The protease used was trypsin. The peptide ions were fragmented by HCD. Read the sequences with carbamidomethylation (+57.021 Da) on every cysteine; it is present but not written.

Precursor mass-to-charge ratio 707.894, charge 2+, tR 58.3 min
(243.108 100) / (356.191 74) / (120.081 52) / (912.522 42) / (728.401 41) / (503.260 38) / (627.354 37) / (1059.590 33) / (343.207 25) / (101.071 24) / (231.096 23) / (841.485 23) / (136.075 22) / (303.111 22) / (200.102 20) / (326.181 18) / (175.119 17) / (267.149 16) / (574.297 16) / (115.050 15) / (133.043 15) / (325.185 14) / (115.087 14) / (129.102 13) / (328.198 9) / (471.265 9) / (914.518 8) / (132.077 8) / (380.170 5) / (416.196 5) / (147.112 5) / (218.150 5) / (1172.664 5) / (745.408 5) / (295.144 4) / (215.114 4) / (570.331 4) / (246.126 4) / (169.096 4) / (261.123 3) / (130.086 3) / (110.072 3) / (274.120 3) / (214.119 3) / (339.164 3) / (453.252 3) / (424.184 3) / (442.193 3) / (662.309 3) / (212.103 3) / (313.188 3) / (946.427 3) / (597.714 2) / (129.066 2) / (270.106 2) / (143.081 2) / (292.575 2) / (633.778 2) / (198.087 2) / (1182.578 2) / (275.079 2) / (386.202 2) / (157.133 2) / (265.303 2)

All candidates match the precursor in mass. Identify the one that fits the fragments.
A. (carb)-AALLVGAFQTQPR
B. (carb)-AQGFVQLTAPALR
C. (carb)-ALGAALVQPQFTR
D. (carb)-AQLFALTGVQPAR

D fits best. A count of matched b and y ions gives 3 for A, 4 for B, 4 for C and 15 for D.

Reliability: firm, 99%
Matched peaks: 175.119 (y1), 343.207 (y3), 471.265 (y4), 570.331 (y5), 627.354 (y6), 728.401 (y7), 841.485 (y8), 912.522 (y9), 1059.590 (y10), 1172.664 (y11), 115.050 (b1), 243.108 (b2), 356.191 (b3), 503.260 (b4), 574.297 (b5), 326.181 (y3-NH3), 453.252 (y4-H2O), 339.164 (b3-NH3), 215.114 (a2), 328.198 (a3), 169.096 (int PA), 325.185 (int VQP), 386.202 (int TGVQ), 101.071 (immonium Q), 120.081 (immonium F)